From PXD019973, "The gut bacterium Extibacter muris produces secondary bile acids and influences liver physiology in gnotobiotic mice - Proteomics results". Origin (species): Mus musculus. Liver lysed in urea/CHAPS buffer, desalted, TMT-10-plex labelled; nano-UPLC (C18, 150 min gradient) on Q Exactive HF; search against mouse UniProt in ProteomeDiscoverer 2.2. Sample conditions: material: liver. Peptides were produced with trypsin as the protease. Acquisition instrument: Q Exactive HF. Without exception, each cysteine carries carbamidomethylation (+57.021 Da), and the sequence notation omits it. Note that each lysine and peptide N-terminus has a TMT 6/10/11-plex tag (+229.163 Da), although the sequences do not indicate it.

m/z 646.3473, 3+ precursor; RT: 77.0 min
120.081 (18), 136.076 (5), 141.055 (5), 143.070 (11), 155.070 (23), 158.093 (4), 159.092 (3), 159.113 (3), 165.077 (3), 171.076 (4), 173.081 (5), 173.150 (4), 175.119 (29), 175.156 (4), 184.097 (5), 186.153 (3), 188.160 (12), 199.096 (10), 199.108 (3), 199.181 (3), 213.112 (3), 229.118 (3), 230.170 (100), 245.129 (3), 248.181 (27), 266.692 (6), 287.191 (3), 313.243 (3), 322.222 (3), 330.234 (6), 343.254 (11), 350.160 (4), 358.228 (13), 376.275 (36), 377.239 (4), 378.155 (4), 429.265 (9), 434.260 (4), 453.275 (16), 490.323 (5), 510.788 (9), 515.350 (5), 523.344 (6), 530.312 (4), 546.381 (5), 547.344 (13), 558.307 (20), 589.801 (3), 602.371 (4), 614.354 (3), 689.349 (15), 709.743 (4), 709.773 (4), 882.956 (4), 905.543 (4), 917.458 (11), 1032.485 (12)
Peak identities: 175.12 [y1], 266.69 [y2 2+], 905.54 [y5], 453.28 [y5 2+], 510.79 [y6 2+], 358.23 [b1], 429.27 [b2], 558.31 [b3], 689.35 [b4], 917.46 [b6], 1032.49 [b7], 158.09 [y1-NH3], 515.35 [y2-NH3], 330.23 [a1], 530.31 [a3], 230.17 [tag ion]
First choice: QAEMLDDLMEKR [0.99]
Mods: only the fixed ones
Monoisotopic mass: 1936.0164 Da
Backbone bonds with an ion: 8 of 11
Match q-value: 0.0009
Protein: Adenylate kinase 2, mitochondrial (Ak2, Q9WTP6)
Taxon: Mus musculus
Residues the ladder does not order: L5-D6, L8-E10